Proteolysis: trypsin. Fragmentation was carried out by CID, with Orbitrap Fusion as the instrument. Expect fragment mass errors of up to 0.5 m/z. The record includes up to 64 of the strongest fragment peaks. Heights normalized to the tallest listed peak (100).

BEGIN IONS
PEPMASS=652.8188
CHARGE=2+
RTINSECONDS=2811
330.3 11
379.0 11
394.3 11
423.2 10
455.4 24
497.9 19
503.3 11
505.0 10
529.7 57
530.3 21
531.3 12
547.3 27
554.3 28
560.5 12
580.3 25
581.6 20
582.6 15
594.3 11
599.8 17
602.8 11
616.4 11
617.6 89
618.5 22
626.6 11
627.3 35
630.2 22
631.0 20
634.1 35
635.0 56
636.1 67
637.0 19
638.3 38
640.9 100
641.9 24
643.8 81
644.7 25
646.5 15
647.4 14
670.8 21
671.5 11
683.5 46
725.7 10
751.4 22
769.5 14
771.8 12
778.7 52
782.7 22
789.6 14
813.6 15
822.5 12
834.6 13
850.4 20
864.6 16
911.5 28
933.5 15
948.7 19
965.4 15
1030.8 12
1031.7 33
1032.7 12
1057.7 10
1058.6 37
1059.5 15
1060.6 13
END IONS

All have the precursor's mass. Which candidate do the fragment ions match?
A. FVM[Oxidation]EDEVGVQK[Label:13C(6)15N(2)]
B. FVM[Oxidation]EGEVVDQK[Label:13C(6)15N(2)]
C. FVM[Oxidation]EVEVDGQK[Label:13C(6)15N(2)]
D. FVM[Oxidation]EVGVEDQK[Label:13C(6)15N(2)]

Option C: FVM[Oxidation]EVEVDGQK[Label:13C(6)15N(2)]. Matched b and y fragment ions: 6 for A, 7 for B, 11 for C and 8 for D.

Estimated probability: 99%
Peak assignments: y4 at 455.4 | y5 at 554.3 | y6 at 683.5 | y8 at 911.5 | y9 at 1058.6 | y9^2 at 529.7 | b3 at 394.3 | b6 at 751.4 | b7 at 850.4 | b8 at 965.4 | precursor-H2O^2 at 643.8 | y9 isotope at 1059.5